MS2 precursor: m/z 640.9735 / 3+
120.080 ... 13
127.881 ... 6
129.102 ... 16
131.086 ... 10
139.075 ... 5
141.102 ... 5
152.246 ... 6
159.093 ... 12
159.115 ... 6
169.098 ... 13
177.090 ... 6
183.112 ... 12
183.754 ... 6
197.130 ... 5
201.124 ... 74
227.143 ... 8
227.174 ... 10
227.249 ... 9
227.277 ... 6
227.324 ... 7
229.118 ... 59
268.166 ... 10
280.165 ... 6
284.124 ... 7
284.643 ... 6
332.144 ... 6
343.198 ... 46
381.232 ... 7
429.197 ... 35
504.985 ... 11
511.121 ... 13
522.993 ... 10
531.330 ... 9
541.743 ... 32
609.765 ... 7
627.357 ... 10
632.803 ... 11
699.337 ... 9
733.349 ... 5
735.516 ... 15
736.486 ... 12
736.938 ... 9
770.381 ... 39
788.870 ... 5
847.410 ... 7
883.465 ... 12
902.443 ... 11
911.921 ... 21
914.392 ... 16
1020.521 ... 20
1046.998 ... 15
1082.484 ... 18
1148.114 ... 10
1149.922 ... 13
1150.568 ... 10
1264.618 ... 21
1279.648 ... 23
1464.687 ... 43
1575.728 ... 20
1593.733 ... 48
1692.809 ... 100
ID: VEVEWEEHLARNPPTD, probability 0.99
Molecular formula: C84H125N23O29
Theoretical neutral mass: 1919.9014 Da
Bonds covered: 9 of 15
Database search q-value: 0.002
Protein's organism: Homo sapiens
Interpreted peaks:
mz,ion
159.093,imm(W)
201.124,a2
229.118,b2
332.144,y3
429.197,y4
699.337,y6
770.381,y7
883.465,y8
1020.521,y9
1464.687,y12
1575.728,y13-H2O
1593.733,y13
1692.809,y14

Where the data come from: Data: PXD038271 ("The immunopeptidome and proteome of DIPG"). Origin (species): Homo sapiens. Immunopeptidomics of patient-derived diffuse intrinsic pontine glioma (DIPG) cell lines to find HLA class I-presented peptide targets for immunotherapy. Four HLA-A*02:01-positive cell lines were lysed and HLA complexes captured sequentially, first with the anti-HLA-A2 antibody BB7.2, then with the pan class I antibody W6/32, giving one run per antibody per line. The analysis was done without digesting the sample with a protease.